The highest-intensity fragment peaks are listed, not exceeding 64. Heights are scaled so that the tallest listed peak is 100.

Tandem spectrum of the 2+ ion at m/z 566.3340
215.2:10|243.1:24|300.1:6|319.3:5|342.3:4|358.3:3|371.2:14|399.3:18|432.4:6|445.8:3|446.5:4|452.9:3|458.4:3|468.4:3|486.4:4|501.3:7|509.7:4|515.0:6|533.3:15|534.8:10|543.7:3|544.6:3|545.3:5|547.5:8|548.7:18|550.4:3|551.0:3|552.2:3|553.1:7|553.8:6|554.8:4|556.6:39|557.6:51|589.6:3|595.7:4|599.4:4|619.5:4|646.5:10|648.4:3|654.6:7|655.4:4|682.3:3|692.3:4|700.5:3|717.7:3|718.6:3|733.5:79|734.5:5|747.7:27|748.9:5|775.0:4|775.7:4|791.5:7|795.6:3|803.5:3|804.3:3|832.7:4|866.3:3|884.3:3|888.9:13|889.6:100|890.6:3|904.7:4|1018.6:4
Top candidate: LEGVSLTIATK
Confidence: high
Chemical formula: C50H90N12O17 | Intensity explained: 57% | Protein: Large ribosomal subunit protein bL9 (rplI, Q8A5S7) | Position in protein: 72-82 | Order not shown by the fragments: A9-K11
Peak assignments: 319.3 = y3, 432.4 = y4, 533.3 = y5, 646.5 = y6, 733.5 = y7, 889.6 = y9, 1018.6 = y10, 243.1 = b2, 300.1 = b3, 399.3 = b4, 599.4 = b6, 700.5 = b7, 468.4 = b5-H2O, 795.6 = b8-H2O, 215.2 = a2, 371.2 = a4, 557.6 = prec-H2O^2+, 734.5 = y7 13C, 890.6 = y9 13C

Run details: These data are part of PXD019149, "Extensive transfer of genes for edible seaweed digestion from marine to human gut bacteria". Species sampled: Bacteroides thetaiotaomicron. Experimental condition: strain: 3731. Protein digestion was performed with trypsin. Peptides were fragmented with CID and the spectra were recorded on LTQ Orbitrap Classic. Low-resolution MS/MS; allow 0.5 m/z on fragment masses.